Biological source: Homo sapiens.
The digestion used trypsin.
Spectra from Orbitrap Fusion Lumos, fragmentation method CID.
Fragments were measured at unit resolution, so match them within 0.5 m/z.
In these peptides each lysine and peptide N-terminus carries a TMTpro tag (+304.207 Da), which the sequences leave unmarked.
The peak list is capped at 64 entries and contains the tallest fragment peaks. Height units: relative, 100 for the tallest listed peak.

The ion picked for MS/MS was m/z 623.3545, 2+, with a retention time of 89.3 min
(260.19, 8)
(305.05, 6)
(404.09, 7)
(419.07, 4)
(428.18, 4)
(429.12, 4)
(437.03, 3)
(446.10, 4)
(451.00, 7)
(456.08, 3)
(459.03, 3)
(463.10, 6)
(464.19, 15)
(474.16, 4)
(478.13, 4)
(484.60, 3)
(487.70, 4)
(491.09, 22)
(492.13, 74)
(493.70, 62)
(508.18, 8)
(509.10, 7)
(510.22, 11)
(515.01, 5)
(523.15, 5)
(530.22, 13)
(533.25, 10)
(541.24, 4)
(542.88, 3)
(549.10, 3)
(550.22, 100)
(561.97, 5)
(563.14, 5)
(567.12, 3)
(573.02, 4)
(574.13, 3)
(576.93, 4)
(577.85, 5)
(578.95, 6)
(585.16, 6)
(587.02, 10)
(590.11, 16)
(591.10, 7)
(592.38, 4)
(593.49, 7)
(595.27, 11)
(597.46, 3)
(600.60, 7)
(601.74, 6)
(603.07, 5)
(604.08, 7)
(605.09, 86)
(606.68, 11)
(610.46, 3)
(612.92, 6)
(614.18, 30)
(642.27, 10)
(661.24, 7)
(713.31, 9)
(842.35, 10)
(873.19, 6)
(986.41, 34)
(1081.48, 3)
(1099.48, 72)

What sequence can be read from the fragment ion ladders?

The precursor ion at m/z 623.3545 carries charge 2+, so its neutral mass is 1244.694 Da.

y series, read from the C-terminus, beginning at water plus a proton (19.018):
y2 260.19: +241.17 = possibly L/I + Q
y 585.16: +324.97 = a stretch of undetermined residues
y 642.27: +57.11 = G
y 713.31: +71.04 = A
y 842.35: +129.04 = E
Going from the last y ion to the whole peptide (MH+): 403.35 = V with the terminal +304.21

b series, read from the N-terminus, beginning at a proton (1.007):
b1 404.09: +403.08 = V with the terminal +304.21
b2 533.25: +129.16 = E
b 661.24: +127.99 = possibly Q, or A + G
b 986.41: +325.17 = a stretch of undetermined residues
b 1099.48: +113.07 = L/I
From: last b ion; to: whole peptide (MH+ - H2O); difference: 128.21 = Q

From these steps alone: VEAG<gap 325.17>LQ. L is written for L/I.

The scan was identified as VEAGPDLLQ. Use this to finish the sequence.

PDL accounts for the 325.17 gap (calc. 325.164).
Whole peptide: calculated 1244.694 Da, measured 1244.694.

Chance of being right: 99%
Marked peaks: 1099.48 -> b_8+ | 986.41 -> b_7+ | 614.18 -> precursor-H2O++ | 842.35 -> y_8+ | 642.27 -> y_6+ | 533.25 -> b_2+ | 713.31 -> y_7+ | 260.19 -> y_2+ | 661.24 -> b_4+ | 404.09 -> b_1+ | 585.16 -> y_5+ | 1081.48 -> b_8-H2O+